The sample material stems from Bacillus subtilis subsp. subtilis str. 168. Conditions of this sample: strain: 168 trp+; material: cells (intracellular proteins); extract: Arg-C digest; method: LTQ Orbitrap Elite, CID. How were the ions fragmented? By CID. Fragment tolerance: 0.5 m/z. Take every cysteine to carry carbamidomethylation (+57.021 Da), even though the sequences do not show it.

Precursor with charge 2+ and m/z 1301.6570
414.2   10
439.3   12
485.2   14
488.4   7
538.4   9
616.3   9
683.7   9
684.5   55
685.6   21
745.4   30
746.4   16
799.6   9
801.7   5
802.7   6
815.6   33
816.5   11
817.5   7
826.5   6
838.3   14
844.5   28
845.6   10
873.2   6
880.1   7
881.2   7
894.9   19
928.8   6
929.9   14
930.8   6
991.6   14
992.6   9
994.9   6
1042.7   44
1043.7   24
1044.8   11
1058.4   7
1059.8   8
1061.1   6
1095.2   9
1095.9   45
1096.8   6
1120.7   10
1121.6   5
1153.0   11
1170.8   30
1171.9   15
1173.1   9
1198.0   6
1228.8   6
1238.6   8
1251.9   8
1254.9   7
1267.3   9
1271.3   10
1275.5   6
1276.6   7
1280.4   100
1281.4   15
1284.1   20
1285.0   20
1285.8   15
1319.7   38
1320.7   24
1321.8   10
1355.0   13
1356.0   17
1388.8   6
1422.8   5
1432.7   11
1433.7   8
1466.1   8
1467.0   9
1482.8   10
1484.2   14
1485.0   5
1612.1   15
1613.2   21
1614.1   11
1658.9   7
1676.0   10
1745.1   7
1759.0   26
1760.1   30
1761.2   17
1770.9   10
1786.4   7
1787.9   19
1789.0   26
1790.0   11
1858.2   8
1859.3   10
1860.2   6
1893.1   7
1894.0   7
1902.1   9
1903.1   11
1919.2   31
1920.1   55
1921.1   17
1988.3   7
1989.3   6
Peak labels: 488.4 (y(4)), 684.5 (y(6)), 815.6 (y(7)), 928.8 (y(8)), 1042.7 (y(9)), 1170.8 (y(10)), 1284.1 (y(11)), 1355.0 (y(12)), 1482.8 (y(13)), 1612.1 (y(14)), 1759.0 (y(15)), 880.1 (y(15)(2+)), 1858.2 (y(16)), 929.9 (y(16)(2+)), 1059.8 (y(18)(2+)), 1095.2 (y(19)(2+)), 1153.0 (y(20)(2+)), 1238.6 (y(22)(2+)), 414.2 (b(4)), 485.2 (b(5)), 616.3 (b(6)), 745.4 (b(7)), 844.5 (b(8)), 991.6 (b(9)), 1120.7 (b(10)), 1319.7 (b(12)), 1432.7 (b(13)), 1787.9 (b(16)), 1919.2 (b(17)), 1058.4 (b(19)(2+)), 1228.8 (b(22)(2+)), 1466.1 (y(13)-NH3), 826.5 (b(8)-H2O), 1770.9 (b(16)-NH3), 1902.1 (b(17)-NH3), 685.6 (y(6) iso1), 746.4 (b(7) iso1), 845.6 (b(8) iso1), 992.6 (b(9) iso1), 1043.7 (y(9) iso1), 1121.6 (b(10) iso1), 1171.9 (y(10) iso1), 1285.0 (y(11) iso1), 1320.7 (b(12) iso1), 1433.7 (b(13) iso1), 1467.0 (y(13)-NH3 iso1), 1760.1 (y(15) iso1), 1789.0 (b(16) iso1), 1859.3 (y(16) iso1), 1903.1 (b(17)-NH3 iso1)
Leading candidate: [+26.0157]-TGNDAMEVFEQALKNIMPVLEVK
P(correct): 90%
Modified residues: an acetaldehyde adduct on the N-terminus | Monoisotopic mass: 2601.3182 Da | Mass error: -7.2 ppm | Explained intensity: 56% | Cleavages seen: 18 of 22 | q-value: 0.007 | Protein match: Small ribosomal subunit protein uS7 (rpsG, P21469) | Residues: 54-76 | Observed mass: 2601.299 Da | Residues the ladder does not order: G2-N3, P18-V19, L20-V22